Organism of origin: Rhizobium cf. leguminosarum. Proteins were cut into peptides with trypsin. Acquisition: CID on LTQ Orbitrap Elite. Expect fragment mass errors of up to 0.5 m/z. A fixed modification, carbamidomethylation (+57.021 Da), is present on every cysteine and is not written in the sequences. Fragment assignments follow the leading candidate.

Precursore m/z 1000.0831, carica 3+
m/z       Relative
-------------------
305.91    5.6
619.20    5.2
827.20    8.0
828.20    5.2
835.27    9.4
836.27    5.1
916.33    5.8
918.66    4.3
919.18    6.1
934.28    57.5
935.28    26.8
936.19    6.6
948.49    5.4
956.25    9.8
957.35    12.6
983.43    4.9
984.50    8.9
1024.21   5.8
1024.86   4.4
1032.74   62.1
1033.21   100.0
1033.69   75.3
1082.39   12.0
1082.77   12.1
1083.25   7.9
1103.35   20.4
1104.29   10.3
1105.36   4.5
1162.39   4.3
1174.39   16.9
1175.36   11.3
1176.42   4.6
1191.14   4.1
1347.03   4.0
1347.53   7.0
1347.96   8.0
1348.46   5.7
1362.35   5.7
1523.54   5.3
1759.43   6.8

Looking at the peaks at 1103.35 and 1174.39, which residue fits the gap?
The spacing comes out at 71.04. That corresponds to alanine (A), residue mass 71.04.

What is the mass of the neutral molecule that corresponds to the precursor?
Using (m/z − 1.00728) × 3, the mass is 2997.227 Da.

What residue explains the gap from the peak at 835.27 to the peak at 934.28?
The residue mass of valine (V) is 99.07, which matches the gap of 99.01.

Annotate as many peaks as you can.
827.20 y6, 956.25 y7, 1103.35 y8, 1174.39 y9, 918.66 y15^2, 984.50 y16^2, 1033.21 y17^2, 1082.77 y18^2, 619.20 b5, 835.27 b7, 934.28 b8, 1162.39 b10, 1347.53 b12, 948.49 b17^2, 1347.03 b23^2, 916.33 b8-18, 828.20 y6 13C, 836.27 b7 13C, 935.28 b8 13C, 1104.29 y8 13C, 1175.36 y9 13C

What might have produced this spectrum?
FKDEVSEVPMGQECGMAFENYEDMR
Reliability: almost certain, 99%